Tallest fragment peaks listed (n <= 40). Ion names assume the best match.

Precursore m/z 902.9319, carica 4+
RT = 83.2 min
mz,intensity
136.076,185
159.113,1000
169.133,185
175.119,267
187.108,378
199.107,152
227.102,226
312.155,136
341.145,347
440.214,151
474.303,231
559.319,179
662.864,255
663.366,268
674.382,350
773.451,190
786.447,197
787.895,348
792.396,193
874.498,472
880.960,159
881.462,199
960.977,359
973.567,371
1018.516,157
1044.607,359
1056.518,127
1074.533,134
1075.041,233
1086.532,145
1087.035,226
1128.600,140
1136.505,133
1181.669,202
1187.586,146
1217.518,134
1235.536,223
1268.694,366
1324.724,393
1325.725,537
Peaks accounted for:
175.119  y1 +R
474.303  y4 +SVI
674.382  y6 +AE
773.451  y7 +V
874.498  y8 +T
973.567  y9 +V
1044.607  y10 +A
1181.669  y11 +H
1268.694  y12 +S
880.960  y16^2
960.977  y17^2 +C(cam)
1074.533  y19^2 +NL
1187.586  y21^2 +PE
187.108  b2 +SV
1235.536  b11
1217.518  b11-H2O
159.113  a2
199.107  int. TP
227.102  int. PE
341.145  int. PEN
136.076  Y immonium
881.462  y16^2+i
1075.041  y19^2+i
Leading candidate: SVANYHLM(ox)SDTPENLC(cam)YETVSHAVTVAESVIR
Conf.: highly likely, 90%
Mods: oxidation on M8 and carbamidomethylation on C16 | Calculated monoisotopic mass: 3607.6923 Da | Precursor error: +1.7 ppm | Bond coverage: 14 of 31 | Observed mass: 3607.698 Da | Stretches of unproven order: S1-V2, A3-T11, P12-E13, N14-L15, Y17-V20, A27-E28, S29-I31
Likely co-fragmented peptide: EATLLVDGQELLVPVDQVQVGDLVR/3 at m/z 902.50, with y5 559.319, y7 786.447, b10 1056.518, y10 1128.600, y12 1324.724

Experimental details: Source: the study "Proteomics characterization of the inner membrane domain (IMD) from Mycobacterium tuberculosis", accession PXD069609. The sample under study is from Mycobacterium tuberculosis TBR27. Experimental condition: material: inner membrane domain fraction; medium: Middlebrook 7H9 with OADC. The digesting enzyme was trypsin. MS/MS acquired on Q Exactive.